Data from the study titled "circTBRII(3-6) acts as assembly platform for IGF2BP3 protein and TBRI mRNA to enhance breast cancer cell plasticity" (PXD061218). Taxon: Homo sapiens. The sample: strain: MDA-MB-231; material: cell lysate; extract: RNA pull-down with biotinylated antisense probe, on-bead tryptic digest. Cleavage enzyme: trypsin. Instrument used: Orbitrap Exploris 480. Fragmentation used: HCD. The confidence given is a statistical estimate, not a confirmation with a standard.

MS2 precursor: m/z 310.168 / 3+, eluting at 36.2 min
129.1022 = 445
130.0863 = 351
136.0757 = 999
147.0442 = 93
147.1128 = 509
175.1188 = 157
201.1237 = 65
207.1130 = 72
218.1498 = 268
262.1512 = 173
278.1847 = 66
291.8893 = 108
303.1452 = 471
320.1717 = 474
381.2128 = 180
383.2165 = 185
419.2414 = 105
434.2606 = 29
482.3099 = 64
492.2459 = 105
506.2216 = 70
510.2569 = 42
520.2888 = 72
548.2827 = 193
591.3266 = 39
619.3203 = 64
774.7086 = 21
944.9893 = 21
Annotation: 129.1022 -> y1-H2O | 130.0863 -> y1-NH3 | 136.0757 -> Imm-Y | 147.1128 -> y1 | 201.1237 -> y2-NH3 | 218.1498 -> y2 | 303.1452 -> b2-NH3 | 320.1717 -> b2 | 381.2128 -> y3 | 383.2165 -> y6++ | 419.2414 -> b3 | 492.2459 -> y4-H2O | 510.2569 -> y4 | 520.2888 -> a4 | 548.2827 -> b4
Peptide call: YRVEYAK (confidence 99%)
Modified residues: none
Chemical formula: C43H65N11O12
Calculated mass: 927.4814 Da
Explained intensity: 82%
Backbone bonds with an ion: 6 of 6
From protein: Poly [ADP-ribose] polymerase 1 (PARP1, P09874)
Residues the ladder does not order: none